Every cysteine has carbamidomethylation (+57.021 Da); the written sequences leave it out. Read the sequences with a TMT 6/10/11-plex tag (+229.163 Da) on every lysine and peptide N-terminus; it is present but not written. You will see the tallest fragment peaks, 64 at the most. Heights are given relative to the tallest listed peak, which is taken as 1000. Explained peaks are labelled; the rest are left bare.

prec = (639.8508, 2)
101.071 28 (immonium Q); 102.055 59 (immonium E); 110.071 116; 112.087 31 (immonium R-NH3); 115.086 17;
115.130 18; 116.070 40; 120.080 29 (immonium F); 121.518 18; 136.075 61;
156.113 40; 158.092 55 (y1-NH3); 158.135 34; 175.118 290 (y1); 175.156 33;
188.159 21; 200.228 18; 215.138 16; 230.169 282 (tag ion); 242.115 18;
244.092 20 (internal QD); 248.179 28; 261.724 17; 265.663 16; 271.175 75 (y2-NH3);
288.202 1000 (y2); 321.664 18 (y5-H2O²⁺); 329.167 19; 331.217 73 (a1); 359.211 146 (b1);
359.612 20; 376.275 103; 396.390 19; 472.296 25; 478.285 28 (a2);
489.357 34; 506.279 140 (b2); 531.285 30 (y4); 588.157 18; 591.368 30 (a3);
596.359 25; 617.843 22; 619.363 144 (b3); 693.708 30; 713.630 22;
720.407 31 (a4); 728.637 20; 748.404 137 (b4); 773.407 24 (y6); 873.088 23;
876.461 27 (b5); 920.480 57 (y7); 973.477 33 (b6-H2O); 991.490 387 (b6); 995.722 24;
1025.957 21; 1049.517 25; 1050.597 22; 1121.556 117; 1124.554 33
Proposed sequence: EFLEQDLR
ID confidence: 0.99
Modified residues: only the fixed ones | Formula: C54[13C]4H92N13[15N]O18 | Intensity explained: 74% | Backbone bonds with an ion: 7 of 7 | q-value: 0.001 | Species: Nematostella vectensis | Neutral mass: 1277.687 Da | Order not fixed by the main ion series: none

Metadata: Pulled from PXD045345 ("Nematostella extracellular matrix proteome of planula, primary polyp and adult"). Biological source: Nematostella vectensis. Sample details: material: decellularized mesoglea (extracellular matrix). Enzymatic digestion was performed using trypsin. These spectra were measured on Q Exactive.